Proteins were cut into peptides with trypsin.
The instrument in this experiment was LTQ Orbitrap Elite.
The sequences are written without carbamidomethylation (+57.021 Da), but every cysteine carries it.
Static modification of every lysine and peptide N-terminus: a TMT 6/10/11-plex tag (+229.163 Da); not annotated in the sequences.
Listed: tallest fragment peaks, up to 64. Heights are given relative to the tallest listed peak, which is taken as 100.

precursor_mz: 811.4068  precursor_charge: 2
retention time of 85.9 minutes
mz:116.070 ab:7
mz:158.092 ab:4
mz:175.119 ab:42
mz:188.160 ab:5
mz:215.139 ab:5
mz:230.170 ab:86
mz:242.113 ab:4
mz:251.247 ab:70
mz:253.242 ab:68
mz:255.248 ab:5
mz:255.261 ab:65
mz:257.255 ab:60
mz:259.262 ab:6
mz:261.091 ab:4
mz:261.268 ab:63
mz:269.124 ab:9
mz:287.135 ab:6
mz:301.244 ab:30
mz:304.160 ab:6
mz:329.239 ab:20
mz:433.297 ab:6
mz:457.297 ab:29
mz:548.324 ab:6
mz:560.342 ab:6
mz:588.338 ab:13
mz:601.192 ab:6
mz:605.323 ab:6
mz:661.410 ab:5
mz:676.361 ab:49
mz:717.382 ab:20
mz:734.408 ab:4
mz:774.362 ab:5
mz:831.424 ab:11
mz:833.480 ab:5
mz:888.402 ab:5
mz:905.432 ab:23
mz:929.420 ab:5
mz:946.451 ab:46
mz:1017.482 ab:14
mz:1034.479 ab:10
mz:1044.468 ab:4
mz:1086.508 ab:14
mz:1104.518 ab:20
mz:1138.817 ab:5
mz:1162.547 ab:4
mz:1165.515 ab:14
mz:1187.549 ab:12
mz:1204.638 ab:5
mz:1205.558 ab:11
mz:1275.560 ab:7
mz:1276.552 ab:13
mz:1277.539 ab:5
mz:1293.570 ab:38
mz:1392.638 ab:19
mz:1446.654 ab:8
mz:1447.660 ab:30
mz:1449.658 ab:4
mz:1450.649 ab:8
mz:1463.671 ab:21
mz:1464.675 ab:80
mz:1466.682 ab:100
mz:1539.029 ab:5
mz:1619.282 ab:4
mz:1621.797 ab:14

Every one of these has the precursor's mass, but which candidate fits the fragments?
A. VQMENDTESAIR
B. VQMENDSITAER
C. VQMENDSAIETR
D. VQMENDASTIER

D
Ion types: b and y; matched: 12 for A, 13 for B, 13 for C and 17 for D.

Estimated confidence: very high
Ion assignments:
230.170: cleaved tag
676.361: y6+
946.451: b6+
175.119: y1+
1293.570: y11+
301.244: a1+
457.297: b2+
905.432: y8+
329.239: b1+
1104.518: b8+
717.382: b4+
1621.797: precursor+
1086.508: b8-H2O+
1017.482: b7+
1165.515: y10+
1276.552: y11-NH3+
588.338: b3+
1187.549: b9-H2O+
831.424: b5+
1205.558: b9+
1034.479: y9+
1275.560: y11-H2O+
605.323: y5+
304.160: y2+
287.135: y2-NH3+
560.342: a3+
774.362: y7-NH3+
888.402: y8-NH3+
929.420: b6-NH3+
158.092: y1-NH3+